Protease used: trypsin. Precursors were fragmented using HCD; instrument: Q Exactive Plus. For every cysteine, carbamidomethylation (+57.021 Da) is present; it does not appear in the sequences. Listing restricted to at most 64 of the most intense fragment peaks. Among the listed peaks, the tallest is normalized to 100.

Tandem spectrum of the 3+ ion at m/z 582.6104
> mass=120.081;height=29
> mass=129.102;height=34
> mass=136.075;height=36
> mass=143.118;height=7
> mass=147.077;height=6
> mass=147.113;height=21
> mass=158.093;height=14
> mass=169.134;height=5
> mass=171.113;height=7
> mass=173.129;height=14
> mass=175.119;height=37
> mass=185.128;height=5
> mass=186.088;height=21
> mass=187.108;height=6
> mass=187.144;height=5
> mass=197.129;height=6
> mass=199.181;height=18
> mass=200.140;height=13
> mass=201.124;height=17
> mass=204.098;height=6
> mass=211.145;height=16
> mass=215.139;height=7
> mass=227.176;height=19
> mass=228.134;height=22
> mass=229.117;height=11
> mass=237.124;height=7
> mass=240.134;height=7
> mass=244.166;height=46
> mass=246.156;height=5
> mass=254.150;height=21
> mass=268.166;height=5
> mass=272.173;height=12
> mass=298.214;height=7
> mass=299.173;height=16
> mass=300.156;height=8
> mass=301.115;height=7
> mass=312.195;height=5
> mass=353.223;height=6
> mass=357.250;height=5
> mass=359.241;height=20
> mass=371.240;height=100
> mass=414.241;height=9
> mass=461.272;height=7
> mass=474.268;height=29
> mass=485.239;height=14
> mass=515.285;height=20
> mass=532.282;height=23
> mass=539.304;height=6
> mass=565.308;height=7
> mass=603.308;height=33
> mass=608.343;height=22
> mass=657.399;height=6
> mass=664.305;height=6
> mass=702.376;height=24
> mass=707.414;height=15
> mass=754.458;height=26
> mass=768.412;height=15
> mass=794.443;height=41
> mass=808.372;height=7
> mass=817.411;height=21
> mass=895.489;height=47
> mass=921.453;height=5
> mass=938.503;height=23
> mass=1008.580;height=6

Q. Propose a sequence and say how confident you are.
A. NADLAVDTEDVEDLAR (highly likely)

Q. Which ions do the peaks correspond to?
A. 158.093 -> a2 | 175.119 -> y1 | 186.088 -> b2 | 246.156 -> y2 | 300.156 -> int ADL | 301.115 -> b3 | 359.241 -> y3 | 474.268 -> y4 | 485.239 -> b5 | 603.308 -> y5 | 702.376 -> y6 | 817.411 -> y7

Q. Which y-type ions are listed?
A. y1, y2, y3, y4, y5, y6 and y7.

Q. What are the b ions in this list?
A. b2, b3 and b5.